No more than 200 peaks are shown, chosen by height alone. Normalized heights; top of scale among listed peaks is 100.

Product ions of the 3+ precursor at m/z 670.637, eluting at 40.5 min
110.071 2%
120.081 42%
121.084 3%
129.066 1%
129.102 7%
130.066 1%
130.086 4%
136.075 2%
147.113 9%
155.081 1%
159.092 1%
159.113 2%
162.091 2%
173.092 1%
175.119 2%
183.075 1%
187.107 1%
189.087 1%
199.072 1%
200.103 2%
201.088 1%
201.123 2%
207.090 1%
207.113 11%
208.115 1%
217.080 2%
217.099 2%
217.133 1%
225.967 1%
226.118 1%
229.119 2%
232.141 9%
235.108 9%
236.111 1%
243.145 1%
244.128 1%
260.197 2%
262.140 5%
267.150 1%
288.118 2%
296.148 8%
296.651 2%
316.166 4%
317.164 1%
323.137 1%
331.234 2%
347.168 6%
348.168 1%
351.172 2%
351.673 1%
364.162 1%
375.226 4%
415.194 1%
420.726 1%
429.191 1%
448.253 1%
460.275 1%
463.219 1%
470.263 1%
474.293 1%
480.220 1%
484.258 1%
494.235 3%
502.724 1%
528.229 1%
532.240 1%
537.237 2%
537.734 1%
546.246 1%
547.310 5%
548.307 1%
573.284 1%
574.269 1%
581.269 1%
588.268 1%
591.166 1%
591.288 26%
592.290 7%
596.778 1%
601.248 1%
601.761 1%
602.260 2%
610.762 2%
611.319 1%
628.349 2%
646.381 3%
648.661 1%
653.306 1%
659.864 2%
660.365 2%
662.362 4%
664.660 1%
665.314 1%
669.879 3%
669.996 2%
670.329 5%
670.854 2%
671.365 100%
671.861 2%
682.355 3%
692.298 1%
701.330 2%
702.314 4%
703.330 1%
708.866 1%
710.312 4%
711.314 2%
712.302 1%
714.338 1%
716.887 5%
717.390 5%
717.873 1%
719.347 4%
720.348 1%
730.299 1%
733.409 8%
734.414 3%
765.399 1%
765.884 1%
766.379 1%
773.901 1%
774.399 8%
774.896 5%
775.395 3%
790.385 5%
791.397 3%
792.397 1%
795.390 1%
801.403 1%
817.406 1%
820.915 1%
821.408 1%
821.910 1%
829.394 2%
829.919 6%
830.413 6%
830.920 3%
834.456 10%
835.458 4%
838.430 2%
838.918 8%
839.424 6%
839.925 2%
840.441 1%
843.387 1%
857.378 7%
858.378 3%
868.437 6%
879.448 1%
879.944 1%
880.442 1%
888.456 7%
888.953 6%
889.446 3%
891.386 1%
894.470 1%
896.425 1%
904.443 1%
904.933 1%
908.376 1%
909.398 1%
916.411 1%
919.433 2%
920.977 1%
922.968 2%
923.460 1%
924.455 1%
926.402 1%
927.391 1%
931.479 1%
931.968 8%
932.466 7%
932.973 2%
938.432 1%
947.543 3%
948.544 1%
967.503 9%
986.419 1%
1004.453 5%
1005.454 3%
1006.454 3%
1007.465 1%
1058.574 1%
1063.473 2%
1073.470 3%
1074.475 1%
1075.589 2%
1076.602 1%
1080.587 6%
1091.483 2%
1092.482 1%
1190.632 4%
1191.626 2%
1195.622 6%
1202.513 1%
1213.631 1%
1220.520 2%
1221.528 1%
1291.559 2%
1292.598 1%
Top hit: LDHNTEFFSEAQPFN(deam)GR (99%)
Formula: C89H124N24O30
Monoisotopic mass: 2008.8915 Da
Share of listed intensity explained: 34%
Bond coverage: 14 of 16
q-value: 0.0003
Observed mass: 2008.889 Da
Order not shown by the fragments: L1-D2, H3-N4
Labelled peaks: 110.071 -> imm. H; 120.081 -> imm. F; 121.084 -> imm. F+i; 173.092 -> EA-CO internal; 175.119 -> y1; 183.075 -> EA-H2O internal; 189.087 -> SE-CO internal; 199.072 -> SE-H2O internal; 200.103 -> AQ internal; 201.088 -> EA internal; 201.123 -> a2; 207.113 -> FS-CO internal; 208.115 -> FS-CO internal+i; 217.080 -> SE internal; 217.099 -> FS-H2O internal; 226.118 -> QP internal; 229.119 -> b2; 232.141 -> y2; 235.108 -> FS internal; 236.111 -> FS internal+i; 288.118 -> SEA internal; 296.148 -> y5^2; 296.651 -> y5^2+i; 347.168 -> y3; 348.168 -> y3+i; 429.191 -> b7^2; 480.220 -> b4; 494.235 -> y4; 502.724 -> b8^2; 537.237 -> b9-H2O^2; 537.734 -> b9-H2O^2+i; 546.246 -> b9^2; 574.269 -> y5-NH3; 581.269 -> b5; 591.288 -> y5; 592.290 -> y5+i; 601.761 -> b10-H2O^2; 602.260 -> b10-H2O^2+i; 610.762 -> b10^2; 692.298 -> b6-H2O; 702.314 -> y6-NH3; 710.312 -> b6; 711.314 -> b6+i; 719.347 -> y6; 720.348 -> y6+i; 790.385 -> y7; 857.378 -> b7; 858.378 -> b7+i; 909.398 -> b16-H2O^2; 919.433 -> y8; 1004.453 -> b8; 1005.454 -> prec^2; 1006.454 -> y9; 1007.465 -> y9+i; 1073.470 -> b9-H2O; 1074.475 -> b9-H2O+i; 1091.483 -> b9; 1092.482 -> b9+i; 1202.513 -> b10-H2O; 1220.520 -> b10; 1221.528 -> b10+i; 1291.559 -> b11

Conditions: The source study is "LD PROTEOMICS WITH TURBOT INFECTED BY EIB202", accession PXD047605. Source species: Scophthalmus maximus. Conditions of this sample: material: liver lipid droplets; time: 48 hours post-injection; treatment: PBS injection (control). The digesting enzyme was trypsin. Setup: Q Exactive HF, HCD.